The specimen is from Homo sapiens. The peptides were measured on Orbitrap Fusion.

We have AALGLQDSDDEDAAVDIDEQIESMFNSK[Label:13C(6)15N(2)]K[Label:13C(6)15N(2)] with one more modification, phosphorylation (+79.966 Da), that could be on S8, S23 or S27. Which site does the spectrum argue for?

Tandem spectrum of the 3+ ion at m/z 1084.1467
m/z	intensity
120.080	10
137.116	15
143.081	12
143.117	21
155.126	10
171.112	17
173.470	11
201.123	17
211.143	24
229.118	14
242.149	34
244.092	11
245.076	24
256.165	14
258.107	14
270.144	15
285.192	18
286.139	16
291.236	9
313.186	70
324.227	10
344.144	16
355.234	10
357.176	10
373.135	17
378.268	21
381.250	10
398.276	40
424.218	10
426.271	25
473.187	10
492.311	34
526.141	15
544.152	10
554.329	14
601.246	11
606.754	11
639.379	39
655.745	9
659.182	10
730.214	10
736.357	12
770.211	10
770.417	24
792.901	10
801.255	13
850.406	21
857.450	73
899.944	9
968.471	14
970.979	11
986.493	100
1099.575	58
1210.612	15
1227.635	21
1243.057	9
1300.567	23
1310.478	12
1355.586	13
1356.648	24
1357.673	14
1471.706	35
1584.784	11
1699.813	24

AALGLQDS[Phospho]DDEDAAVDIDEQIESMFNSK[Label:13C(6)15N(2)]K[Label:13C(6)15N(2)], modified at S8. The evidence from y7 at 857.450, y8 at 986.493 and y9 at 1099.575 fits S8 and not S23. The modification must be on S8, not on S27, to fit y7 at 857.450, y8 at 986.493 and y9 at 1099.575.

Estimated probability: 99%
Peak labels:
155.126	y1 +K[Label:13C(6)15N(2)]
291.236	y2 +K[Label:13C(6)15N(2)]
378.268	y3 +S
492.311	y4 +N
639.379	y5 +F
770.417	y6 +M
857.450	y7 +S
986.493	y8 +E
1099.575	y9 +I
1227.635	y10 +Q
1471.706	y12 +DE
736.357	y12++
1584.784	y13 +I
792.901	y13++
1699.813	y14 +D
850.406	y14++
899.944	y15++ +V
970.979	y17++ +AA
143.081	b2 +AA
256.165	b3 +L
313.186	b4 +G
426.271	b5 +L
554.329	b6 +Q
1310.478	b12
137.116	y1-H2O
1210.612	y10-NH3
285.192	a4
398.276	a5
143.117	int LG-CO
171.112	int LG
201.123	int DI-CO
229.118	int DI
242.149	int LQ
244.092	int QD
245.076	int DE
258.107	int EQ
286.139	int AVD
344.144	int DID
355.234	int ALGL
357.176	int LQD
373.135	int DEQ
473.187	int DIDE
120.080	F immonium